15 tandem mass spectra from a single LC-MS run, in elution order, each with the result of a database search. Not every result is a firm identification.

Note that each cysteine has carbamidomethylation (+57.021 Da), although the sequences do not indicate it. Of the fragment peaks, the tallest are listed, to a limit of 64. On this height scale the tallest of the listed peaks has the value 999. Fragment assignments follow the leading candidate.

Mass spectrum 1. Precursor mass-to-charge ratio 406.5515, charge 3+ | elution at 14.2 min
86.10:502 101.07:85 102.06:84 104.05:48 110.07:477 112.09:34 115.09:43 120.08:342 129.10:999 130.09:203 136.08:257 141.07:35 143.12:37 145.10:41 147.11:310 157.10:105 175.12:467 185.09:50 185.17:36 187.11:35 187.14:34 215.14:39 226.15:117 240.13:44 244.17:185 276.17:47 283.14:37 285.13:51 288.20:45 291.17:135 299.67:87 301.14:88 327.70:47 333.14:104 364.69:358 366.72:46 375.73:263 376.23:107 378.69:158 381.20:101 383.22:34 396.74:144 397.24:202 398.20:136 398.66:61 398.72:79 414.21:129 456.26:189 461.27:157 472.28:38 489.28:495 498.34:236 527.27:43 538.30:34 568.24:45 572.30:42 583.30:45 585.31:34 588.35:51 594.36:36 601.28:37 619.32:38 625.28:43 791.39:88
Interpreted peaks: {"147.11": "y_1", "291.17": "y_3", "461.27": "y_5", "299.67": "y_6++", "381.20": "y_7++", "456.26": "b_4", "619.32": "b_5", "378.69": "b_6++", "414.21": "b_7++", "129.10": "y_1-H2O", "130.09": "y_1-NH3", "187.11": "y_2-NH3", "86.10": "imm L/I", "110.07": "imm H", "112.09": "imm R-NH3", "136.08": "imm Y"}
Possible identities:
1. AIRDYHAVSGK via the M+1 peak: 99%
Mods: none | Monoisotopic mass: 1215.6360 Da | Backbone bonds with an ion: 6 of 10 | Species: Nasonia vitripennis | Precursor neutral mass: 1216.633 Da (M+1 peak) | Order not shown by the fragments: A1-D4, S9-G10

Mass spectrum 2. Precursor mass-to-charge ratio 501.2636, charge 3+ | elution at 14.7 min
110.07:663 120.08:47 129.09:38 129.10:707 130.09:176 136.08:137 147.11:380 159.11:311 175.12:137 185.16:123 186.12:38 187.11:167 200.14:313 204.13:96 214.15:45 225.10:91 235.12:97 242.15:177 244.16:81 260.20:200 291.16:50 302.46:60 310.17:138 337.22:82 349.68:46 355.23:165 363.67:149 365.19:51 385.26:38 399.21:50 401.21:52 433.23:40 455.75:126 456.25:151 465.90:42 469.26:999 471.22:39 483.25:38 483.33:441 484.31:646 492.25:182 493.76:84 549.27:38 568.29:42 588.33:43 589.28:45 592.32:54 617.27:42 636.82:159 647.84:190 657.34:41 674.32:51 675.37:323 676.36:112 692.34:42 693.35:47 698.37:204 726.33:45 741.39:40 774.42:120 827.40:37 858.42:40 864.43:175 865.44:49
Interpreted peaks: {"147.11": "y_1", "204.13": "y_2", "291.16": "y_3", "588.33": "y_6", "675.37": "y_7", "774.42": "y_8", "456.25": "y_9++", "568.29": "y_11++", "636.82": "y_12++", "365.19": "b_3", "589.28": "b_5", "726.33": "b_6", "363.67": "b_6++", "129.10": "y_1-H2O", "130.09": "y_1-NH3", "186.12": "y_2-H2O", "187.11": "y_2-NH3", "242.15": "y_5-H2O++", "200.14": "a_2", "110.07": "imm H"}
Possible identities:
1. NLHSHHVSSPLSGK via the M+2 peak: 99%
Mods: none | Monoisotopic mass: 1498.7641 Da | Backbone bonds with an ion: 9 of 13 | Species: Nasonia vitripennis | Precursor neutral mass: 1500.769 Da (M+2 peak) | Order not shown by the fragments: N1-L2, S4-H5, S9-L11

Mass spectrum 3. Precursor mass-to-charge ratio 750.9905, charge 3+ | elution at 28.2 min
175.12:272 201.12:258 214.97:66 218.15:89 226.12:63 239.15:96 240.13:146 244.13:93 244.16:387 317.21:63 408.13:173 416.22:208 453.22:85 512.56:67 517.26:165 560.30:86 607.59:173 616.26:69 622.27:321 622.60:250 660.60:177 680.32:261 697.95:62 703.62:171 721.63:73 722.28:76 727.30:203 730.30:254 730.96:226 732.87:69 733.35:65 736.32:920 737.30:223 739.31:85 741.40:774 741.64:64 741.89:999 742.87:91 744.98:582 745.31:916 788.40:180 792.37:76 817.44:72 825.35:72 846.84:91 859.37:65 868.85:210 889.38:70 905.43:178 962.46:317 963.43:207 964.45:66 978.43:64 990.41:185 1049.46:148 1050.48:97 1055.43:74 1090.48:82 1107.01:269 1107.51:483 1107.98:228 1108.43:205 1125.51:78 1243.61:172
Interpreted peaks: {"175.12": "y_1", "416.22": "y_4", "517.26": "y_5", "680.32": "y_6", "905.43": "y_8", "453.22": "y_8++", "962.46": "y_9", "1125.51": "y_10", "825.35": "y_15++", "868.85": "y_16++", "990.41": "y_18++", "703.62": "y_19+++", "1090.48": "y_20++", "722.28": "b_14++", "1107.51": "y_10-H2O", "1108.43": "b_11-H2O", "244.13": "a_3", "744.98": "precursor-H2O+++", "745.31": "precursor-NH3+++"}
Possible identities:
1. AAEDKSQETGAYGPQYTGPSR, carrying a calcium ion in place of two protons (+37.947 Da) at an undetermined site: 40%
Precursor neutral mass: 2249.950 Da

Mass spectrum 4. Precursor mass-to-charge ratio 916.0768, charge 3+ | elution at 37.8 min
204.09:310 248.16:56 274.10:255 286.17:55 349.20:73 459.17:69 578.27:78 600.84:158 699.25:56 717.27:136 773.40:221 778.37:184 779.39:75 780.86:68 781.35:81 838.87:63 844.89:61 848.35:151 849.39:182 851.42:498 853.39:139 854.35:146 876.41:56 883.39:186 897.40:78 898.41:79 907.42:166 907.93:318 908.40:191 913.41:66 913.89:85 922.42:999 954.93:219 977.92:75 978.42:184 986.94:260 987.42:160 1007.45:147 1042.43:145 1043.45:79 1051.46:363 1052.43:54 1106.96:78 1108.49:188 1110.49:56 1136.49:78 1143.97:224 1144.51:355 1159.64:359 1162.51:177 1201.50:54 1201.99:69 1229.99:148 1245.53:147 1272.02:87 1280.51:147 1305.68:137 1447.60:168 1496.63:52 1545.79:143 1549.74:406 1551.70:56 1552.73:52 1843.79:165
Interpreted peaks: {"248.16": "y_2", "349.20": "y_3", "578.27": "y_5", "778.37": "y_7", "1007.45": "y_9", "1108.49": "y_10", "1447.60": "y_13", "780.86": "y_14++", "1843.79": "y_17", "922.42": "y_17++", "986.94": "y_18++", "1051.46": "y_19++", "1201.50": "y_22++", "286.17": "b_3", "876.41": "y_8-NH3", "913.41": "y_17-H2O++", "913.89": "y_17-NH3++", "977.92": "y_18-H2O++", "978.42": "y_18-NH3++", "1042.43": "y_19-H2O++", "1106.96": "y_20-NH3++", "1272.02": "y_24-NH3++", "883.39": "b_9-H2O", "1052.43": "b_11-NH3", "274.10": "internal-TGD"}
Possible identities:
1. AITGDGQEEPADISDHTNDTVNDTTK via the M+2 peak: 90%
Mods: none | Monoisotopic mass: 2743.2057 Da | Backbone bonds with an ion: 13 of 25 | Precursor neutral mass: 2745.209 Da (M+2 peak) | Order not shown by the fragments: A1-T3, D5-Q7, P10-D12, S14-H16, N18-D19, T20-V21, N22-D23, T25-K26

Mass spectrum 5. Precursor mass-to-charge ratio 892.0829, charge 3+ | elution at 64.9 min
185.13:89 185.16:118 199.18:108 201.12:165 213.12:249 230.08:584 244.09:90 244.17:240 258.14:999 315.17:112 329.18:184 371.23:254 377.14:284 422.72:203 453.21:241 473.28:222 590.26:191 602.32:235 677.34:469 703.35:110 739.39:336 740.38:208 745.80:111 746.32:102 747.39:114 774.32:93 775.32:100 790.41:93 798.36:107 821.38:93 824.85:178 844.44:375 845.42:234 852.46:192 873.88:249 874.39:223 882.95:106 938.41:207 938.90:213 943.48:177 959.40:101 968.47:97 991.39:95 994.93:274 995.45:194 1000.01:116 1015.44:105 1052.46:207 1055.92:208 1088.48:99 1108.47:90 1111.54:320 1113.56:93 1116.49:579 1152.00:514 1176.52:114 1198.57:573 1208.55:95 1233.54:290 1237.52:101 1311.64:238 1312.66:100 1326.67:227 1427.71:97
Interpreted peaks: {"473.28": "y_4", "602.32": "y_5", "739.39": "y_6", "852.46": "y_7", "1111.54": "y_10", "1198.57": "y_11", "1311.64": "y_12", "873.88": "y_15++", "938.41": "y_16++", "994.93": "y_17++", "1052.46": "y_18++", "1116.49": "y_20++", "1152.00": "y_21++", "1208.55": "y_22++", "258.14": "b_3", "371.23": "b_4", "185.13": "internal-LA", "201.12": "internal-LS", "244.09": "internal-GAD", "453.21": "internal-SDLH"}
Possible identities:
1. SAVLAGADLECCDLSGSDLHEANLR via the M+1 peak: 99%
Mods: only the fixed ones | Monoisotopic mass: 2672.2170 Da | Backbone bonds with an ion: 14 of 24 | Species: Nasonia vitripennis | Precursor neutral mass: 2673.227 Da (M+1 peak) | Order not shown by the fragments: S1-V3, G6-A7, C11-D13, G16-D18, A22-R25

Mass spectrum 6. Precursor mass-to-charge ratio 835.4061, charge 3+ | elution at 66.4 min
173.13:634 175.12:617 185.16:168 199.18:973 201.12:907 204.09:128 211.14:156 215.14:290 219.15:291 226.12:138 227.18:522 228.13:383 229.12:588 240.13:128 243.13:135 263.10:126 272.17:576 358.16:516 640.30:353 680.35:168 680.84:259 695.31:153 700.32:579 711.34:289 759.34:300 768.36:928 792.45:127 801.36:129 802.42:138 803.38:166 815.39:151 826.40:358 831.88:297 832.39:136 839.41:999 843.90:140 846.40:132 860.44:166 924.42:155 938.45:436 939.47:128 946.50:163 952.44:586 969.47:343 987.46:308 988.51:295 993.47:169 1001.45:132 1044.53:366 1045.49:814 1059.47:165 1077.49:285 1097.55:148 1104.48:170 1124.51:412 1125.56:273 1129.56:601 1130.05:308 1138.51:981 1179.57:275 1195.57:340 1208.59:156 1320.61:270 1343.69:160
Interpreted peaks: {"175.12": "y_1", "700.32": "y_5", "1077.49": "y_8", "1320.61": "y_10", "952.44": "y_16++", "1045.49": "y_17++", "1138.51": "y_19++", "759.34": "y_19+++", "227.18": "b_2", "1059.47": "y_8-H2O", "199.18": "a_2"}
Possible identities:
1. LLGEWGCGPLVKDDYVHEVCR via the M+2 peak: 90%
Mods: only the fixed ones | Monoisotopic mass: 2501.1832 Da | Backbone bonds with an ion: 7 of 20 | Species: Nasonia vitripennis | Precursor neutral mass: 2503.196 Da (M+2 peak) | Order not shown by the fragments: G3-E4, G6-V11, K12-D13, D14-V16, H17-C20

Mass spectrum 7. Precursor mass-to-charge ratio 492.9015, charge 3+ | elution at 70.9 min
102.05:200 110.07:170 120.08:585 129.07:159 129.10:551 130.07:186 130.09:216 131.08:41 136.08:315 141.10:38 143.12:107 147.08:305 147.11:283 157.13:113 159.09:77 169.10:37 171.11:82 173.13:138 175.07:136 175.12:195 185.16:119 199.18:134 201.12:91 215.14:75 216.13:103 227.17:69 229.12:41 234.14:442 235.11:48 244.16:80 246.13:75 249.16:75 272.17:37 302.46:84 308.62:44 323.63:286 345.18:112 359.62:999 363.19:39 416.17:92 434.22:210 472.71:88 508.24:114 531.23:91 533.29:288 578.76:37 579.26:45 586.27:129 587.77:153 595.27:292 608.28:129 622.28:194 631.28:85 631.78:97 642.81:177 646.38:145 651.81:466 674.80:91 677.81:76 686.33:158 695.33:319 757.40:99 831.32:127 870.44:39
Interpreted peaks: {"147.11": "y_1", "234.14": "y_2", "363.19": "y_3", "434.22": "y_4", "533.29": "y_5", "646.38": "y_6", "595.27": "y_10++", "651.81": "y_11++", "695.33": "y_12++", "175.07": "b_2", "831.32": "b_7", "129.10": "y_1-H2O", "130.09": "y_1-NH3", "216.13": "y_2-H2O", "345.18": "y_3-H2O", "586.27": "y_10-H2O++", "642.81": "y_11-H2O++", "686.33": "y_12-H2O++", "147.08": "a_2", "143.12": "internal-VA-CO", "171.11": "internal-VA", "173.13": "internal-SL-CO", "199.18": "internal-LL-CO", "201.12": "internal-SL", "227.17": "internal-LL", "102.05": "imm E", "136.08": "imm Y"}
Possible identities:
1. SSLYNDLLVAESK plus a calcium ion in place of two protons (+37.947 Da), site not determined: 90%
Precursor neutral mass: 1475.683 Da

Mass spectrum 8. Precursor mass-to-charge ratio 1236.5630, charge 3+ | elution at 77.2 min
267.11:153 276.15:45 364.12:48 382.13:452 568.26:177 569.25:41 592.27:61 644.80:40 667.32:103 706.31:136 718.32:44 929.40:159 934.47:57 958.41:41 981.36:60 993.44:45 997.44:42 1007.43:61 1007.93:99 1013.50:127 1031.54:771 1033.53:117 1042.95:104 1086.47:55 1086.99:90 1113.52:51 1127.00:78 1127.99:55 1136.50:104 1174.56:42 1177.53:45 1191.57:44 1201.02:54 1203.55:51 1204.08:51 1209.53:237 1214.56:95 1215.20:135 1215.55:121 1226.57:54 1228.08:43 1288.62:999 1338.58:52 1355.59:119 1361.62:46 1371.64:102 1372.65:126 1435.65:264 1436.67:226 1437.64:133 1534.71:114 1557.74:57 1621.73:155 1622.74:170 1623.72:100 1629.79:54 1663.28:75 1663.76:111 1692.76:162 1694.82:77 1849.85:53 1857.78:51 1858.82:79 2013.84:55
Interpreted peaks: {"276.15": "y_2", "568.26": "y_4", "667.32": "y_5", "934.47": "y_8", "1031.54": "y_9", "1191.57": "y_10", "1288.62": "y_11", "644.80": "y_11++", "1435.65": "y_12", "718.32": "y_12++", "1534.71": "y_13", "1621.73": "y_14", "1692.76": "y_15", "267.11": "b_2", "382.13": "b_3", "592.27": "b_5", "706.31": "b_6", "981.36": "b_8", "1355.59": "b_11", "1857.78": "b_15", "929.40": "b_15++", "2013.84": "b_17", "1007.43": "b_17++", "1042.95": "b_18++", "1086.47": "b_19++", "1209.53": "b_21++", "1174.56": "y_10-NH3", "1371.64": "y_12-CH4SO", "1557.74": "y_14-CH4SO", "364.12": "b_3-H2O", "1338.58": "b_11-NH3", "1127.00": "b_20-H2O++", "1201.02": "b_21-NH3++", "1007.93": "b_17++ isotope", "1372.65": "y_12-CH4SO isotope", "1622.74": "y_14 isotope"}
Possible identities:
1. HEDPLNCDKFVNCIDGVASVM(ox)PCPPGLVYEEK via the M+2 peak: 99%
Mods: oxidation on M21 | Monoisotopic mass: 3704.6619 Da | Backbone bonds with an ion: 18 of 31 | Species: Nasonia vitripennis | Precursor neutral mass: 3706.667 Da (M+2 peak) | Order not shown by the fragments: H1-E2, P4-L5, C7-D8, K9-V11, N12-D15, G16-V17, P25-L27, Y29-E30, E31-K32

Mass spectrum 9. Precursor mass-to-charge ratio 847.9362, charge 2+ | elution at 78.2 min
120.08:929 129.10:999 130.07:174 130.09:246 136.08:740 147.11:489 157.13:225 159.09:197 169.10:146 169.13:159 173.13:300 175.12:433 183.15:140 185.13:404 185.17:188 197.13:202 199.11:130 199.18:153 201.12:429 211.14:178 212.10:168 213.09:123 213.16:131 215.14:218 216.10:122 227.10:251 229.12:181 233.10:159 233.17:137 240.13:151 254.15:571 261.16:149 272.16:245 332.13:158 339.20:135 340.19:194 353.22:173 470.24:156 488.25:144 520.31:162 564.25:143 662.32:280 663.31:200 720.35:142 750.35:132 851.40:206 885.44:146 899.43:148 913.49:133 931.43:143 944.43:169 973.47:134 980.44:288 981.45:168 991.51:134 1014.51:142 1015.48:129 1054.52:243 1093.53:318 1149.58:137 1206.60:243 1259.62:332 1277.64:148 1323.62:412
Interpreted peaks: {"147.11": "y_1", "564.25": "y_4", "663.31": "y_5", "750.35": "y_6", "851.40": "y_7", "980.44": "y_8", "1093.53": "y_9", "1206.60": "y_10", "1277.64": "y_11", "185.13": "b_2", "488.25": "b_5", "129.10": "y_1-H2O", "130.09": "y_1-NH3", "1259.62": "y_11-H2O", "470.24": "b_5-H2O", "157.13": "a_2"}
Possible identities:
1. ALMTAILETSVEQCK via the M+1 peak: 99%
Mods: only the fixed ones | Monoisotopic mass: 1692.8426 Da | Backbone bonds with an ion: 10 of 14 | Species: Nasonia vitripennis | Precursor neutral mass: 1693.858 Da (M+1 peak) | Order not shown by the fragments: A1-L2, M3-T4, E12-C14

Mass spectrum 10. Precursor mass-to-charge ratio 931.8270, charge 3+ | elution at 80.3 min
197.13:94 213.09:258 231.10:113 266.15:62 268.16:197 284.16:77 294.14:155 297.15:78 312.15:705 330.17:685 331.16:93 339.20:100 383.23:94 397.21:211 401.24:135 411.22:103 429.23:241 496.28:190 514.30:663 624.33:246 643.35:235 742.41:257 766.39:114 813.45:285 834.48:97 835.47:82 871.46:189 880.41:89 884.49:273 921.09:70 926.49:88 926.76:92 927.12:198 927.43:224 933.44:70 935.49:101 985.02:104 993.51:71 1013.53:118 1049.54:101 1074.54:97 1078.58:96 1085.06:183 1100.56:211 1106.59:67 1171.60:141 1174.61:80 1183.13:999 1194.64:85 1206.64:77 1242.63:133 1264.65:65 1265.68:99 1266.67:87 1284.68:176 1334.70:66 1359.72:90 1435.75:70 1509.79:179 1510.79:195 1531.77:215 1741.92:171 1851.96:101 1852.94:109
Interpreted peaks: none made
Possible identities: unassigned
Precursor neutral mass: 2792.459 Da

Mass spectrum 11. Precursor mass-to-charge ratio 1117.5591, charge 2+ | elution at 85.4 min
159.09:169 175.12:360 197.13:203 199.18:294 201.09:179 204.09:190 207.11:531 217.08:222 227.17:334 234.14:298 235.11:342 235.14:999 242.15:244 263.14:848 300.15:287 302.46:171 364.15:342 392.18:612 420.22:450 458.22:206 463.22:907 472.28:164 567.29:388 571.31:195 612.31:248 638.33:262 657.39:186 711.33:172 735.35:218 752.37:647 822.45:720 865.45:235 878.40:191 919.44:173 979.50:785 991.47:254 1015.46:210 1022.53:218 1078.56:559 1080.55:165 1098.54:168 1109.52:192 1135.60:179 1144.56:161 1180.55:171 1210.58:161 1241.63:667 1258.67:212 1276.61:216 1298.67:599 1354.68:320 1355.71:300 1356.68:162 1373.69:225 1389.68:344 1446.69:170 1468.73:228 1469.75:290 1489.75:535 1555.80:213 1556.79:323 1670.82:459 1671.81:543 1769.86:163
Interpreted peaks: {"234.14": "y_2", "420.22": "y_3", "567.29": "y_4", "638.33": "y_5", "752.37": "y_6", "865.45": "y_7", "979.50": "y_8", "1078.56": "y_9", "1241.63": "y_10", "1555.80": "y_13", "1670.82": "y_14", "1769.86": "y_15", "263.14": "b_2", "392.18": "b_3", "463.22": "b_4", "991.47": "b_9", "735.35": "y_6-NH3", "612.31": "y_10-H2O++", "235.14": "a_2", "201.09": "internal-EA", "300.15": "internal-VEA", "159.09": "imm W", "1556.79": "y_13 isotope", "1671.81": "y_14 isotope"}
Possible identities:
1. YVEAVDSNLYVNINAFWSK via the M+2 peak: 99%
Mods: none | Monoisotopic mass: 2231.0899 Da | Backbone bonds with an ion: 14 of 18 | Species: Nasonia vitripennis | Precursor neutral mass: 2233.104 Da (M+2 peak) | Order not shown by the fragments: Y1-V2, S7-L9, S18-K19

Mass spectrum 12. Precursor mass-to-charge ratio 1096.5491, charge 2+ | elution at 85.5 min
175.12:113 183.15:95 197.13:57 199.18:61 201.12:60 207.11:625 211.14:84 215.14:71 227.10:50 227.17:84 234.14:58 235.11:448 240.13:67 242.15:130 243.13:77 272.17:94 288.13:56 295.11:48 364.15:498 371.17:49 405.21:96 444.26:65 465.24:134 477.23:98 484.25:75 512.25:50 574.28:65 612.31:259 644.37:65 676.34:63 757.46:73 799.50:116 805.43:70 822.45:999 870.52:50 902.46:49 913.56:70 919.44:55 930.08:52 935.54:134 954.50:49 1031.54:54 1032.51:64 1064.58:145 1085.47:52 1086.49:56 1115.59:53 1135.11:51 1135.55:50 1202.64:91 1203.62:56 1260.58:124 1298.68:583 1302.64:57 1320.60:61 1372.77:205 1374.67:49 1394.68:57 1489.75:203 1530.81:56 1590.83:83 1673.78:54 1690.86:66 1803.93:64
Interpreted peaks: {"1260.58": "y_10", "1673.78": "y_14", "242.15": "b_2", "405.21": "b_3"}
Possible identities:
1. IQYIIDANPEGTWEDWIK via the M+1 peak: 45%
Precursor neutral mass: 2191.084 Da (M+1 peak)

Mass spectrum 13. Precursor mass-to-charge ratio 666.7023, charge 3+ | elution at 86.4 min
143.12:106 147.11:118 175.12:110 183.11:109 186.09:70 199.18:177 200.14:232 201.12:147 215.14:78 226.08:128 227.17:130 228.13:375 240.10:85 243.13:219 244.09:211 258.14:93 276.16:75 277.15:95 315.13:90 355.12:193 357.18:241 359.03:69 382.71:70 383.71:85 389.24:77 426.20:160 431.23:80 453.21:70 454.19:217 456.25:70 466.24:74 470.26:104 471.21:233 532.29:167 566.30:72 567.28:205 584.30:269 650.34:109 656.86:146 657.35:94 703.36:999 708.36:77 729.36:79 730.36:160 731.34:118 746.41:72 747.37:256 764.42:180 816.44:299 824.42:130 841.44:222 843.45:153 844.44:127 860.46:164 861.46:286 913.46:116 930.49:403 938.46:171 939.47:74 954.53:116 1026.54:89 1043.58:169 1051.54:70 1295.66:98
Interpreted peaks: {"147.11": "y_1", "276.16": "y_2", "389.24": "y_3", "703.36": "y_6", "816.44": "y_7", "930.49": "y_8", "1043.58": "y_9", "228.13": "b_2", "357.18": "b_3", "471.21": "b_4", "584.30": "b_5", "841.44": "b_8", "954.53": "b_9", "258.14": "y_2-H2O", "913.46": "y_8-NH3", "1026.54": "y_9-NH3", "453.21": "b_4-H2O", "454.19": "b_4-NH3", "566.30": "b_5-H2O", "567.28": "b_5-NH3", "824.42": "b_8-NH3", "200.14": "a_2", "183.11": "internal-VT-H2O", "186.09": "internal-GQ", "199.18": "internal-IL-CO", "201.12": "internal-VT", "215.14": "internal-EI-CO", "226.08": "internal-NE-H2O", "227.17": "internal-IL", "243.13": "internal-EI", "244.09": "internal-NE", "315.13": "internal-GQE", "456.25": "internal-ENIV"}
Possible identities:
1. INENIVTGILNIGQEIEK via the M+1 peak: 99%
Mods: none | Monoisotopic mass: 1996.0841 Da | Backbone bonds with an ion: 12 of 17 | Species: Nasonia vitripennis | Precursor neutral mass: 1997.085 Da (M+1 peak) | Order not shown by the fragments: I1-N2, V6-G8, G13-E15

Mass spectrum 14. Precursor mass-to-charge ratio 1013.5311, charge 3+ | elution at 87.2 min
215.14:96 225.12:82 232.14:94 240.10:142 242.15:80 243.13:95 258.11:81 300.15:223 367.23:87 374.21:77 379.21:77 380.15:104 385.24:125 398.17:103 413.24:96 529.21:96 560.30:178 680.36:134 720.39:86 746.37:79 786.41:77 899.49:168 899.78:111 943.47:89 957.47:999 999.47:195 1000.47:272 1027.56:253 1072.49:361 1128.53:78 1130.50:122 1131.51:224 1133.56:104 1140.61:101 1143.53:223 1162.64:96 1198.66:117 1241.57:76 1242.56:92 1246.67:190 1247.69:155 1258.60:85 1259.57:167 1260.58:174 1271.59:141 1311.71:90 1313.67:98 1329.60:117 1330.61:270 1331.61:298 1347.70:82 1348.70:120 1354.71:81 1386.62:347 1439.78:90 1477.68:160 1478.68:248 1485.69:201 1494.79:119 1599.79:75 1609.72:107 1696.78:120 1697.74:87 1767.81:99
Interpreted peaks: {"374.21": "y_3", "560.30": "y_4", "746.37": "y_5", "957.47": "y_7", "1072.49": "y_8", "1143.53": "y_9", "1271.59": "y_10", "1386.62": "y_11", "1485.69": "y_12", "243.13": "b_2", "300.15": "b_3", "413.24": "b_4", "1198.66": "b_11", "1439.78": "b_13", "720.39": "b_13++", "225.12": "b_2-H2O", "215.14": "a_2", "385.24": "a_4", "398.17": "internal-ADPN"}
Possible identities:
1. EIGLPFQKGDILQIVDQADPNWWQAR via the M+1 peak: 99%
Mods: none | Monoisotopic mass: 3036.5458 Da | Backbone bonds with an ion: 14 of 25 | Precursor neutral mass: 3037.571 Da (M+1 peak) | Order not shown by the fragments: E1-I2, P5-I11, L12-Q13, P20-N21, Q24-R26

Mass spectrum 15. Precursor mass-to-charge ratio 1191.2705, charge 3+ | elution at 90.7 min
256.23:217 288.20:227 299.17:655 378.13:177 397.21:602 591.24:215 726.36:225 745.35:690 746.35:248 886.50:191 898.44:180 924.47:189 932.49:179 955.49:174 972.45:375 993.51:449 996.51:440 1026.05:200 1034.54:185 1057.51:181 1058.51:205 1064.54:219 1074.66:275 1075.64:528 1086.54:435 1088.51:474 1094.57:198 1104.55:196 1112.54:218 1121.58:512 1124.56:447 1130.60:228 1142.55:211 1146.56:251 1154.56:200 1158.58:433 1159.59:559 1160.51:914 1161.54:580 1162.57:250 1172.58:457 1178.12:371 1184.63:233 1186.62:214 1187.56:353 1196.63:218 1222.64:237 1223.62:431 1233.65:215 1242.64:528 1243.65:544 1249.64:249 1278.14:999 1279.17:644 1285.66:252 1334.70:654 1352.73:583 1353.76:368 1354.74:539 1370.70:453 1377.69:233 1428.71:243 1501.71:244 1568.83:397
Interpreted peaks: {"397.21": "y_3", "726.36": "y_6", "972.45": "y_8", "1160.51": "y_10", "1501.71": "y_13", "1057.51": "y_19++", "299.17": "b_3", "1158.58": "b_11", "1568.83": "b_15", "1159.59": "b_11 isotope"}
Possible identities:
1. GLQIVDMCAGIPSLLLGESLNNISTDMDTISYK via the M+3 peak: 85%
Mods: only the fixed ones | Monoisotopic mass: 3567.7511 Da | Backbone bonds with an ion: 9 of 32 | Precursor neutral mass: 3570.790 Da (M+3 peak) | Order not shown by the fragments: G1-Q3, I4-I11, P12-L14, L16-L20, N21-I23, S24-T25, D26-M27, D28-I30, S31-K33

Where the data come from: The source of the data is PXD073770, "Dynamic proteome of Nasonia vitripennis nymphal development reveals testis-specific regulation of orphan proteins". Material from Nasonia vitripennis was analysed. Enzymatic digestion was performed using trypsin. Analysis was carried out on Q Exactive HF.